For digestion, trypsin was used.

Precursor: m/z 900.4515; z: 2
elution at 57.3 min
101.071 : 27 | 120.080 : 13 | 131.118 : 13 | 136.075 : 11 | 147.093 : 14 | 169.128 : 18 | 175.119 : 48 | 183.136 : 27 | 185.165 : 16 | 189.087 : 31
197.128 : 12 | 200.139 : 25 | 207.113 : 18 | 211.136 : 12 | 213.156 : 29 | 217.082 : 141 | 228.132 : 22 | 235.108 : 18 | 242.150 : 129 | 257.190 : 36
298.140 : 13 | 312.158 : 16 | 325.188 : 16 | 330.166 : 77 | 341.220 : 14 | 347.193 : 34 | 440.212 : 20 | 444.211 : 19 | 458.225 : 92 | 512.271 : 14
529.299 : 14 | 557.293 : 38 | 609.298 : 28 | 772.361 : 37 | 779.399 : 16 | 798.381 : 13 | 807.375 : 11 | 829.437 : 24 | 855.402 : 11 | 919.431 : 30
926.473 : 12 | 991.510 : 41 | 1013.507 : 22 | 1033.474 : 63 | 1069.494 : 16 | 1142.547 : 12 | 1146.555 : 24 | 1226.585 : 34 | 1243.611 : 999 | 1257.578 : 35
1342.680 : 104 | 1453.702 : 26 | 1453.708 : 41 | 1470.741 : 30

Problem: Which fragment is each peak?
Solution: 101.071 = Imm-Q, 120.080 = Imm-F, 136.075 = Imm-Y, 175.119 = y1, 189.087 = a2, 197.128 = int. VP, 200.139 = int. QV-28, 217.082 = b2, 228.132 = int. QV, 242.150 = int. IQ, 312.158 = b3-18, 325.188 = int. QVP, 330.166 = b3, 341.220 = int. IQV, 440.212 = b4-18, 458.225 = b4, 529.299 = a5, 557.293 = b5, 609.298 = y5, 772.361 = y6, 919.431 = y7, 1033.474 = y8, 1146.555 = y9, 1226.585 = y10-17, 1243.611 = y10, 1342.680 = y11, 1453.708 = y12-17, 1470.741 = y12

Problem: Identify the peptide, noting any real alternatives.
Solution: SEIQVPINFYGYVDR - 0.99

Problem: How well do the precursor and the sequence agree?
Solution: theoretical_mz=900.4518; error=-0.3 ppm.

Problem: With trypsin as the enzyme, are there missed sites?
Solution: Missed cleavages: none.